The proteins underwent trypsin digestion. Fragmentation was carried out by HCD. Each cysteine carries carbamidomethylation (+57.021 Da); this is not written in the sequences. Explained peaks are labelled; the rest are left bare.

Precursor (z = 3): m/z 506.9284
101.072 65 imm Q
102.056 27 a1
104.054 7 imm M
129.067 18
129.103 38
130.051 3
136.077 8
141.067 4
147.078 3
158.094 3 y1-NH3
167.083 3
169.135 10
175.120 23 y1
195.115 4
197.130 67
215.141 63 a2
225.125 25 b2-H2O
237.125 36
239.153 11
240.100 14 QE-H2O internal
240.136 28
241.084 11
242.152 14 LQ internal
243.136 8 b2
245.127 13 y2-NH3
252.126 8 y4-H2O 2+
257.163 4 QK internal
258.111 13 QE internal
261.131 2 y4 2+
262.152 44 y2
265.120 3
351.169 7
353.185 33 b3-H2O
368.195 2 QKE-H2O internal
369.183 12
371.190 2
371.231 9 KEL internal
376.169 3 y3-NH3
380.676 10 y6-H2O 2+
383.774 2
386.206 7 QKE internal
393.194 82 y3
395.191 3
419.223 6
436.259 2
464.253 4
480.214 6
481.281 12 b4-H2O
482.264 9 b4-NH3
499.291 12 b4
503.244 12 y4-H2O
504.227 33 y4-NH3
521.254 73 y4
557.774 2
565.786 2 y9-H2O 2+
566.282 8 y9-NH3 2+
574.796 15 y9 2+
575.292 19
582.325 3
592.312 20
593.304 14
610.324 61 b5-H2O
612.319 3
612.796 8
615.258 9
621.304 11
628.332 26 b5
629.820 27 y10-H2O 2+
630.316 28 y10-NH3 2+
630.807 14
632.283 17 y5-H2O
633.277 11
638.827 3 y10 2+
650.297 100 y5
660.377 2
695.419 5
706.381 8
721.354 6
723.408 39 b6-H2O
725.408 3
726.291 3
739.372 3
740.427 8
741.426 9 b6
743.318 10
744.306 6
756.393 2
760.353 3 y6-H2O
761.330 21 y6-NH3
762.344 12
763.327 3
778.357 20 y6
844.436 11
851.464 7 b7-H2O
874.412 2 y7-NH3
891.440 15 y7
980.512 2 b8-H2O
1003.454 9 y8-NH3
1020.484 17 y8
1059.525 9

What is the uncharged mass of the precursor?
Using (m/z − 1.00728) × 3, the mass is 1517.763 Da.

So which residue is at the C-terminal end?
Arginine, symbol R.

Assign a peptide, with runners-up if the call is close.
ELQKELQEQMSR (near certain)

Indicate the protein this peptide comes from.
eIF5-mimic protein 2 (BZW1, Q7L1Q6), residues 256 to 267.

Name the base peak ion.
m/z 650.297: y5, the last 5 residues (EQMSR), charge 1+.

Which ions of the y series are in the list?
y1, y2, y3, y4, y5, y6, y7, y8, y9 and y10.